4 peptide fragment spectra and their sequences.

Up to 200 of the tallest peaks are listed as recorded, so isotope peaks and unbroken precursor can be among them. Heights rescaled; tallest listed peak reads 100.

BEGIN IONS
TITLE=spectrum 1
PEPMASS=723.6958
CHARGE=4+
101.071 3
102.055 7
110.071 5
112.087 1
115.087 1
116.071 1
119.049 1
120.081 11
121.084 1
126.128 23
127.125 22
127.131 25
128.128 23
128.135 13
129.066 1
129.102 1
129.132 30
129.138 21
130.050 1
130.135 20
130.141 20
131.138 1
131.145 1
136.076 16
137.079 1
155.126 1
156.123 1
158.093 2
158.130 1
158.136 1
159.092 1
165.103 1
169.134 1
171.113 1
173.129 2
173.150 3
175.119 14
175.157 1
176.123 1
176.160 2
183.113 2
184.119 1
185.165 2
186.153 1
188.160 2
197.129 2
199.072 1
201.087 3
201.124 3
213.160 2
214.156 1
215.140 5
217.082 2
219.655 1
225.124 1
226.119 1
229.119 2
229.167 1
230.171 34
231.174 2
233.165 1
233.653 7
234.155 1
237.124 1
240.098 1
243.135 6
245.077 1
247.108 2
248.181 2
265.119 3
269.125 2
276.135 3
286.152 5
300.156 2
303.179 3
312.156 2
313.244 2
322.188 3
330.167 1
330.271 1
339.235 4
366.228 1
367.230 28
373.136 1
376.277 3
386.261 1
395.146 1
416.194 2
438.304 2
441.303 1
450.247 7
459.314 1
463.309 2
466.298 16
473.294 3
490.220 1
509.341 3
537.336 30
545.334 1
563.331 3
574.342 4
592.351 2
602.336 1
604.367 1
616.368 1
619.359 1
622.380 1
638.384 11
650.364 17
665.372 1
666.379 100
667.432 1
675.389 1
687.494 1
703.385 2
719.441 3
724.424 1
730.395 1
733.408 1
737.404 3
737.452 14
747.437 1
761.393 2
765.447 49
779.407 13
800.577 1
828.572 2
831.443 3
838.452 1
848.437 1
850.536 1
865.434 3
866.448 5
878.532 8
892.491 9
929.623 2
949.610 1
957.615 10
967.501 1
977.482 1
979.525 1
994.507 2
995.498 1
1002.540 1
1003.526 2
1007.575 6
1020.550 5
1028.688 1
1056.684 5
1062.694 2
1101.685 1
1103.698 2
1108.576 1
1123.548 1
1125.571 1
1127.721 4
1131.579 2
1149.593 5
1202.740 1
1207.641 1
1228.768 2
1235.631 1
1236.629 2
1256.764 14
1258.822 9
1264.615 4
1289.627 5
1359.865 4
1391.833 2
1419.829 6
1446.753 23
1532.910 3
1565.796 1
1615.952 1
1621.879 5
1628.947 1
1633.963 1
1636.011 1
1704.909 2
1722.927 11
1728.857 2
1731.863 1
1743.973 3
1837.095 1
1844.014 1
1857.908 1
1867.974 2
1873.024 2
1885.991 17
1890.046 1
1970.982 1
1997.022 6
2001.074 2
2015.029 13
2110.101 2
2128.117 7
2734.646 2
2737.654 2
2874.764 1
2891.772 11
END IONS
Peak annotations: y_1 +K[TMT6plex] at 376.277; y_2 +S at 463.309; y_3 +E at 592.351; y_4 +K[TMT6plex] at 949.610; y_5 +L at 1062.694; y_7 +PV at 1258.822; y_8 +T at 1359.865; y_10 +YL at 1636.011; b_4 at 828.572; b_5 +E at 957.615; b_6 +V at 1056.684; b_7 +A at 1127.721; b_8 +E at 1256.764; b_9 +Y at 1419.829; b_10 +L at 1532.910; b_11 +T at 1633.963; y_3-H2O at 574.342; y_4-H2O++ at 466.298; b_11-H2O at 1615.952; a_3 at 687.494; a_4 at 800.577; a_5 at 929.623; a_6 at 1028.688; a_8 at 1228.768; a_9 at 1391.833; p-NH3++++ at 719.441; p at 2891.772; imm. E at 102.055; imm. Y at 136.076; intact tag at 230.171; tag reporter at 126.128; tag reporter at 127.125; tag reporter at 127.131; tag reporter at 128.128; tag reporter at 128.135; tag reporter at 129.132; tag reporter at 129.138; tag reporter at 130.135; tag reporter at 130.141; tag reporter at 131.138; tag reporter at 131.145; imm. Y isotope at 137.079; intact tag isotope at 231.174
Top hit: [TMT6plex]-GK[TMT6plex]ALEVAEYLTPVLK[TMT6plex]ESK[TMT6plex]
ID confidence: good, 90%
Runners-up: none

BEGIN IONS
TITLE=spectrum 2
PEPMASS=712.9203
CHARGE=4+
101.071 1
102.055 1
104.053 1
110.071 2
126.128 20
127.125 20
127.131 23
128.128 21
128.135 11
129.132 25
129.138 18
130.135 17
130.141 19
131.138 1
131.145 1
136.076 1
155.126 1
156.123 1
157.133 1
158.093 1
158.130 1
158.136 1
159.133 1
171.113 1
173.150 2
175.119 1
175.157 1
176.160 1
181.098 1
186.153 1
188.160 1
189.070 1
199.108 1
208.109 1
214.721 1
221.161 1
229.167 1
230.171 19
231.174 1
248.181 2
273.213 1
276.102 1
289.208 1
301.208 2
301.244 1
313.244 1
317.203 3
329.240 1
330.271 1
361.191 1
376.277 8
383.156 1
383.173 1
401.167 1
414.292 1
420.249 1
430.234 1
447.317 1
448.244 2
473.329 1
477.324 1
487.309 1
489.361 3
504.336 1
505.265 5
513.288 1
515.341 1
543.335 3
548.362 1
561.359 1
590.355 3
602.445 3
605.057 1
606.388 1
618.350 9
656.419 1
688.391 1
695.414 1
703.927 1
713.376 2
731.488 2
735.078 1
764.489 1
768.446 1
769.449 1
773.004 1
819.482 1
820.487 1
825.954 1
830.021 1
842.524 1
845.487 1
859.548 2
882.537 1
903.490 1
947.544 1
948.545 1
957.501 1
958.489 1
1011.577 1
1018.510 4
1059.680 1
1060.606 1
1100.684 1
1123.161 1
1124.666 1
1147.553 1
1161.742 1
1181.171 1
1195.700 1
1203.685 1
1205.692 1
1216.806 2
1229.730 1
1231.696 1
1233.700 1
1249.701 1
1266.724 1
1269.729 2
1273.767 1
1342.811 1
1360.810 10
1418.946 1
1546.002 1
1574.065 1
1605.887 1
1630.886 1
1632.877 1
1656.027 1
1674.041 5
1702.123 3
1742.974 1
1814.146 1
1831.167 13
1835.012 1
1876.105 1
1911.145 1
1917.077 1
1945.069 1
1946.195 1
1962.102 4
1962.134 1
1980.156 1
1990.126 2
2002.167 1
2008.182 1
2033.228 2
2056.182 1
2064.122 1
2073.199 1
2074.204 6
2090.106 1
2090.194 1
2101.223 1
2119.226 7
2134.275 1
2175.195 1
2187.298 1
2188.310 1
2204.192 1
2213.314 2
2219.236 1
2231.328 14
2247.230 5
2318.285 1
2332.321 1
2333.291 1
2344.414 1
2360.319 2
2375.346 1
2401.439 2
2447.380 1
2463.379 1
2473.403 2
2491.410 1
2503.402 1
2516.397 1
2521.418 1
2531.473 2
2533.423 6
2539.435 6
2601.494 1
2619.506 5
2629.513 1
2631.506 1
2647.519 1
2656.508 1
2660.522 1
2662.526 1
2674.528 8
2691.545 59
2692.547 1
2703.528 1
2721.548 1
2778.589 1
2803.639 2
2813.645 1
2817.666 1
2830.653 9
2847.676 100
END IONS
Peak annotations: y_1 +K[TMT6plex] at 376.277; y_2 +L at 489.361; y_3 +I at 602.445; y_4 +E at 731.488; y_5 +Q at 859.548; y_6 +K[TMT6plex] at 1216.806; y_7 +K[TMT6plex] at 1574.065; y_8 +Q at 1702.123; y_9 +E at 1831.167; y_10 +D at 1946.195; y_11 +S at 2033.228; y_12 +T at 2134.275; y_13 +P at 2231.328; y_14 +L at 2344.414; y_15 +G at 2401.439; b_1 +[TMT6plex]-S at 317.203; b_2 +M at 448.244; b_3 +G at 505.265; b_4 +L at 618.350; b_7 +PTS at 903.490; b_8 +D at 1018.510; b_9 +E at 1147.553; b_11 +QK[TMT6plex] at 1632.877; b_12 +K[TMT6plex] at 1990.126; b_14 +QE at 2247.230; b_15 +I at 2360.319; b_16 +L at 2473.403; y_5-NH3 at 842.524; y_9-NH3 at 1814.146; y_13-H2O at 2213.314; b_2-H2O at 430.234; a_1 at 289.208; a_2 at 420.249; a_4 at 590.355; a_12 at 1962.134; a_14 at 2219.236; a_15 at 2332.321; internal PTSD at 401.167; imm. Q at 101.071; imm. E at 102.055; imm. M at 104.053; intact tag at 230.171; tag reporter at 126.128; tag reporter at 127.125; tag reporter at 127.131; tag reporter at 128.128; tag reporter at 128.135; tag reporter at 129.132; tag reporter at 129.138; tag reporter at 130.135; tag reporter at 130.141; tag reporter at 131.138; tag reporter at 131.145; intact tag isotope at 231.174
Top hit: [TMT6plex]-SMGLPTSDEQK[TMT6plex]K[TMT6plex]QEILK[TMT6plex]
ID confidence: firm, 99%
Runners-up: none

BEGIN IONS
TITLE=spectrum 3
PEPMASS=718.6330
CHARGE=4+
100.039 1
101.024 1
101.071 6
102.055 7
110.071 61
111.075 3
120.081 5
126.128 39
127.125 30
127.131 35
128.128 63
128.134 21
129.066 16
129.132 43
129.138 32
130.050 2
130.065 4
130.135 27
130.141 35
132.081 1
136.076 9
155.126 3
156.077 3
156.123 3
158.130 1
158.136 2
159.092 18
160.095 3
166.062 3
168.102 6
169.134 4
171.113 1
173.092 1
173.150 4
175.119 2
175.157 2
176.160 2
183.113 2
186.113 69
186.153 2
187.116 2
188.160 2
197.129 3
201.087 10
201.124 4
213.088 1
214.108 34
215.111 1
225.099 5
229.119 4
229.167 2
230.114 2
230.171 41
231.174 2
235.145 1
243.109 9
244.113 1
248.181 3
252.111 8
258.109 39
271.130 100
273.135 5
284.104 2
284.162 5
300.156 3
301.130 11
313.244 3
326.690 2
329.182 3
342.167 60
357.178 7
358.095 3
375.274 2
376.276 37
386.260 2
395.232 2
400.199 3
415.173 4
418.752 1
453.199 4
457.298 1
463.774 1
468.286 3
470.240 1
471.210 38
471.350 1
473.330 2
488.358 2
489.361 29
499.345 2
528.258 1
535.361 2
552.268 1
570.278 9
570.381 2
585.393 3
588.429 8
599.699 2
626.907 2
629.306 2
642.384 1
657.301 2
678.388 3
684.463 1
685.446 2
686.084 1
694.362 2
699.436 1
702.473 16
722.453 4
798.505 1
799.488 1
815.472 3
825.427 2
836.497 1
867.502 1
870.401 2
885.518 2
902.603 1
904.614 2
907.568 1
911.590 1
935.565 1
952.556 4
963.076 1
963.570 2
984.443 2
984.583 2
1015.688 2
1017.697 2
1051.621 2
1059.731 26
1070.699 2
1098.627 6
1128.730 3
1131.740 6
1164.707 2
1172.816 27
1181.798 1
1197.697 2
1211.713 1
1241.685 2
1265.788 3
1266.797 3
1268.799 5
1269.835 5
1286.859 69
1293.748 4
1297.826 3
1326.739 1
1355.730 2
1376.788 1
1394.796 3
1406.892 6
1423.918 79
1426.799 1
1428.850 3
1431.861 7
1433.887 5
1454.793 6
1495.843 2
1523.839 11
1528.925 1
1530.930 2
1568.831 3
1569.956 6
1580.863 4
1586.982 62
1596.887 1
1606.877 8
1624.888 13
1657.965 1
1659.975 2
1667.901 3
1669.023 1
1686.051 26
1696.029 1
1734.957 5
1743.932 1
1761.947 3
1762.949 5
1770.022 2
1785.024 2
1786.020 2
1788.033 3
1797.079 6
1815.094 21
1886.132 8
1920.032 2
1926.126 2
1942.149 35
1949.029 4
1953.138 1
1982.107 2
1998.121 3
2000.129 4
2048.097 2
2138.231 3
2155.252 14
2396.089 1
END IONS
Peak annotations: y_2 +HS at 243.109; y_5 +SWL at 629.306; y_7 +PV at 825.427; b_4 at 694.362; b_5 +K[TMT6plex] at 1051.621; b_6 +L at 1164.707; b_7 +E at 1293.748; b_8 +T at 1394.796; b_9 +E at 1523.839; b_10 +T at 1624.888; b_11 +H at 1761.947; y_2-H2O at 225.099; b_8-H2O at 1376.788; b_10-H2O at 1606.877; b_11-H2O at 1743.932; a_9 at 1495.843; a_10 at 1596.887; imm. E at 102.055; imm. H at 110.071; imm. F at 120.081; imm. W at 159.092; intact tag at 230.171; tag reporter at 126.128; tag reporter at 127.125; tag reporter at 127.131; tag reporter at 128.128; tag reporter at 128.134; tag reporter at 129.132; tag reporter at 129.138; tag reporter at 130.135; tag reporter at 130.141; imm. H isotope at 111.075; imm. W isotope at 160.095; intact tag isotope at 231.174; y_2 isotope at 244.113; b_11 isotope at 1762.949
Top hit: [TMT6plex]-TTFDK[TMT6plex]LETETHWVPVSWLHS
ID confidence: good, 90%
Runners-up: none

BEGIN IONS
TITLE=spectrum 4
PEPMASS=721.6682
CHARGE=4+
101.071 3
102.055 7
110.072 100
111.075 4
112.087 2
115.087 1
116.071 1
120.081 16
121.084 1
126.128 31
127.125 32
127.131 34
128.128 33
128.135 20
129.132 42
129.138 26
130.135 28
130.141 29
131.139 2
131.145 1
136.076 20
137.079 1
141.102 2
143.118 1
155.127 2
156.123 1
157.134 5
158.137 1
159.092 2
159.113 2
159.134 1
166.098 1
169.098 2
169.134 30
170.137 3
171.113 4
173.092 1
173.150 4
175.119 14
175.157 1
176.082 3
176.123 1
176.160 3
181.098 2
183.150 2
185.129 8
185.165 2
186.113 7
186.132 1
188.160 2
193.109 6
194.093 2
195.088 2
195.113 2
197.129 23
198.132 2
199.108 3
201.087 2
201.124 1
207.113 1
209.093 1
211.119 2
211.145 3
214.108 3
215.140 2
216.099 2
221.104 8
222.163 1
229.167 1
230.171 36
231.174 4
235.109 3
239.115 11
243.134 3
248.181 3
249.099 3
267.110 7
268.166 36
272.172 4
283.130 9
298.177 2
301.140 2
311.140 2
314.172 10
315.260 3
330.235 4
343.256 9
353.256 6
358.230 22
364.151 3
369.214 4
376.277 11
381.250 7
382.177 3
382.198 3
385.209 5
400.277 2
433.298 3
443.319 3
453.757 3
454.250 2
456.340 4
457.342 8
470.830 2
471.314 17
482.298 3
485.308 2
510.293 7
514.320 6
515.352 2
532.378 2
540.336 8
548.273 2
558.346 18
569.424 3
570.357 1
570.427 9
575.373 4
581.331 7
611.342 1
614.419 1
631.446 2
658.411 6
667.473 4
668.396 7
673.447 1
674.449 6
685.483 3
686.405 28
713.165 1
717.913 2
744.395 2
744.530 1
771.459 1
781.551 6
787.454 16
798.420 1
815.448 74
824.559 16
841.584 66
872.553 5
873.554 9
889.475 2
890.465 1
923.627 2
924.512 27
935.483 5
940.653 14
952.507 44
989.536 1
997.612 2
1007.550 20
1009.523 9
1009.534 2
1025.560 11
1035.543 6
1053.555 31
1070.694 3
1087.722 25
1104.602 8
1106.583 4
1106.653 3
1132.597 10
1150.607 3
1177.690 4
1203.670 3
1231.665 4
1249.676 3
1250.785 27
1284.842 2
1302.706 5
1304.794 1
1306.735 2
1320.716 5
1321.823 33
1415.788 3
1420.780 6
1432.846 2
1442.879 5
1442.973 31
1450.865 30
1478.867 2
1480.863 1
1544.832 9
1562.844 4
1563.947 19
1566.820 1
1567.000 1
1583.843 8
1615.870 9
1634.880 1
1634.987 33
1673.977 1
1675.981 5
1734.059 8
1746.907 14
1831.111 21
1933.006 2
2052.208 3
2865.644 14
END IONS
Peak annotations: y_1 +R at 175.119; y_2 +K[TMT6plex] at 532.378; y_3 +V at 631.446; y_4 +L at 744.530; y_5 +P at 841.584; y_6 +V at 940.653; y_6++ at 470.830; y_7 +F at 1087.722; y_8 +Y at 1250.785; y_9 +A at 1321.823; y_10 +E at 1450.865; y_11 +L at 1563.947; y_12 +A at 1634.987; y_13 +V at 1734.059; y_14 +P at 1831.111; b_1 +[TMT6plex]-Q at 358.230; b_2 +I at 471.314; b_3 +S at 558.346; b_4 +Q at 686.405; b_5 +E at 815.448; b_6 +H at 952.507; b_7 +T at 1053.555; b_8 +P at 1150.607; b_9 +V at 1249.676; b_10 +A at 1320.716; b_12 +LE at 1562.844; y_2-NH3 at 515.352; y_3-NH3 at 614.419; y_5-NH3 at 824.559; y_6-NH3 at 923.627; y_7-NH3 at 1070.694; y_9-NH3 at 1304.794; y_10-H2O at 1432.846; b_3-H2O at 540.336; b_4-H2O at 668.396; b_5-NH3 at 798.420; b_6-NH3 at 935.483; b_7-H2O at 1035.543; b_8-H2O at 1132.597; b_9-H2O at 1231.665; b_10-H2O at 1302.706; b_11-H2O at 1415.788; b_12-H2O at 1544.832; b_13-H2O at 1615.870; b_14-NH3++ at 890.465; a_1 at 330.235; a_2 at 443.319; a_4 at 658.411; a_5 at 787.454; a_6 at 924.512; a_7 at 1025.560; internal VA-CO at 143.118; internal AL-CO at 157.134; internal PV-CO at 169.134; internal VA at 171.113; internal EA-CO at 173.092; internal TP-H2O at 181.098; internal PL-CO at 183.150; internal AL at 185.129; internal PV at 197.129; internal TP at 199.108; internal EA at 201.087; internal IS at 201.124; internal AY-CO at 207.113; internal HT-CO at 211.119; internal PL at 211.145; internal LE-CO at 215.140; internal SQ at 216.099; internal HT-H2O at 221.104; internal AY at 235.109; internal HT at 239.115; internal LE at 243.134; internal EH-H2O at 249.099; internal EH at 267.110; internal PVA at 268.166; internal TPV at 298.177; internal YF at 311.140; internal ALE at 314.172; internal EAY at 364.151; internal TPVA at 369.214; internal PVAL at 381.250; internal AYF at 382.177; internal ALEA at 385.209; internal PVALE at 510.293; internal PVALEA at 581.331; internal PLVK[TMT6plex] at 667.473; imm. Q at 101.071; imm. E at 102.055; imm. H at 110.072; imm. R-NH3 at 112.087; imm. F at 120.081; imm. Y at 136.076; intact tag at 230.171; tag reporter at 126.128; tag reporter at 127.125; tag reporter at 127.131; tag reporter at 128.128; tag reporter at 128.135; tag reporter at 129.132; tag reporter at 129.138; tag reporter at 130.135; tag reporter at 130.141; tag reporter at 131.139; tag reporter at 131.145; imm. H isotope at 111.075; imm. F isotope at 121.084; imm. Y isotope at 137.079; internal AL-CO isotope at 158.137; internal PV-CO isotope at 170.137; y_1 isotope at 176.123; internal AL isotope at 186.132; internal PV isotope at 198.132; intact tag isotope at 231.174
Top hit: [TMT6plex]-QISQEHTPVALEAYFVPLVK[TMT6plex]R
ID confidence: firm, 99%
Runners-up: none

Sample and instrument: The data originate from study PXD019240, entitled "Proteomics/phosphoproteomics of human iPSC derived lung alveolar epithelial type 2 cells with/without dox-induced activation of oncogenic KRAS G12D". Organism(s): Homo sapiens. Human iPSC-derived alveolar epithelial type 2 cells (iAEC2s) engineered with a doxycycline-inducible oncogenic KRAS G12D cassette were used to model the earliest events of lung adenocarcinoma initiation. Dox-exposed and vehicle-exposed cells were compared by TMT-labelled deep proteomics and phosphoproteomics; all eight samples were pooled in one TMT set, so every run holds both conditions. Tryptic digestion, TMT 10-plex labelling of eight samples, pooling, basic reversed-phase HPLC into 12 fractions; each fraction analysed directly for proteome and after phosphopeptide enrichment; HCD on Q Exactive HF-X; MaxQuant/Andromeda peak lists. Proteolysis: trypsin. Recorded on Q Exactive HF-X. The peak lists were processed by MaxQuant, which moves fragments of known charge to their 1+ m/z.